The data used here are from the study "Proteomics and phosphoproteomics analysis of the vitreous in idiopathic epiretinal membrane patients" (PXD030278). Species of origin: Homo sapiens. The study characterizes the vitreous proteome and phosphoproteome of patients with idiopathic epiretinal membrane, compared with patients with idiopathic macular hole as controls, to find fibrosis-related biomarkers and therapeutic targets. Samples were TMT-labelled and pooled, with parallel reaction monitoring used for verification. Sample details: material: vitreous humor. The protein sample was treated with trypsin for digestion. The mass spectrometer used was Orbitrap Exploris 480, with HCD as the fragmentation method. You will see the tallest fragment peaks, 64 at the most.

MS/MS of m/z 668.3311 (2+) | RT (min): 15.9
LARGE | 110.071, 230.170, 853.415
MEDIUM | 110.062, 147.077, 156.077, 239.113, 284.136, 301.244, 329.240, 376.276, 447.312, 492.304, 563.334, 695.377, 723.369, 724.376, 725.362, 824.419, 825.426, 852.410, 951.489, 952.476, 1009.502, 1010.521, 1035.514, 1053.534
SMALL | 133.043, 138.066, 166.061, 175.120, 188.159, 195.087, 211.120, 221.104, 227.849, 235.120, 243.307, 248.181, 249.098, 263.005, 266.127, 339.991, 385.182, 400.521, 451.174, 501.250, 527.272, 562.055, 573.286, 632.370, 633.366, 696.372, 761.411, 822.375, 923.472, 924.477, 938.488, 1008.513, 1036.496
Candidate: [+229.1629]-VYAC[+57.0215]EVTHQ
Posterior probability: 0.99
PTMs: a TMT 6/10/11-plex tag on the N-terminus and carbamidomethylation on C4
Elemental formula: C55[13C]4H91N14[15N]O18S
Monoisotopic mass: 1334.6492 Da
Precursor mass error: -1.1 ppm
Matched intensity: 54%
Cleavages seen: 8 of 8
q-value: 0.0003
Peptide ends: one end was not made by the enzyme
Marked peaks: {"110.071": "imm. H", "133.043": "imm. C(cam)", "147.077": "y1", "211.120": "TH-CO internal", "221.104": "TH-H2O internal", "230.170": "tag ion", "239.113": "TH internal", "266.127": "y2-H2O", "284.136": "y2", "301.244": "a1", "329.240": "b1", "385.182": "y3", "492.304": "b2", "563.334": "b3", "695.377": "a4", "723.369": "b4", "824.419": "a5", "852.410": "b5", "951.489": "b6"}